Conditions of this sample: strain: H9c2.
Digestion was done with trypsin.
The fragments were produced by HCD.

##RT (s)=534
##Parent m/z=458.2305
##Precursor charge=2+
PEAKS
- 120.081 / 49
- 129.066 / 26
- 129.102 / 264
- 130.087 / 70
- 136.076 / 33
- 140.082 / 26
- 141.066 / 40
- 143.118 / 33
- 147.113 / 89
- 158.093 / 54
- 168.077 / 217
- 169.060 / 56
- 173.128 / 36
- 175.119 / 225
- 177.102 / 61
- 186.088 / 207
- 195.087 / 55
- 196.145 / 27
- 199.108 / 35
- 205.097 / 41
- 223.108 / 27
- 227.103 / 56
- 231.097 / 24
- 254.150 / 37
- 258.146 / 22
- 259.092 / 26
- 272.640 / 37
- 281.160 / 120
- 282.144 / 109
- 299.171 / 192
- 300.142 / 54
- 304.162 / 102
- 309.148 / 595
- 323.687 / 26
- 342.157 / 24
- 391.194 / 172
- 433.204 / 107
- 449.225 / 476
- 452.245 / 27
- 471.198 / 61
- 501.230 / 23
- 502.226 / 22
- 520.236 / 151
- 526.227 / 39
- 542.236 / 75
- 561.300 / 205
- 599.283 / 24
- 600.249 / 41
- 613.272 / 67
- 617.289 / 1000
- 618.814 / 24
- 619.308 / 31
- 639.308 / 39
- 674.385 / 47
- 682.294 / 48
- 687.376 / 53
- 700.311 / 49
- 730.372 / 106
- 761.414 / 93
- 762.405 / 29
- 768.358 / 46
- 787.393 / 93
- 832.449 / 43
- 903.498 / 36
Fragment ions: {"175.119": "y1 +R", "304.162": "y2 +E", "391.194": "y3 +S", "520.236": "y4 +E", "617.289": "y5 +P", "309.148": "y5 2+", "730.372": "y6 +L", "787.393": "y7 +G", "186.088": "b2 +QG", "299.171": "b3 +L", "502.226": "y4-H2O", "599.283": "y5-H2O", "300.142": "y5-H2O 2+", "168.077": "b2-H2O", "169.060": "b2-NH3", "281.160": "b3-H2O", "282.144": "b3-NH3", "158.093": "a2", "449.225": "prec-H2O 2+", "199.108": "PE-CO internal", "227.103": "PE internal"}
Proposed peptide: QGLPESER
Certainty: very strong, 99%
Modifications: none | Formula: C37H62N12O15 | Intensity explained: 64% | Cleavages seen: 7 of 7 | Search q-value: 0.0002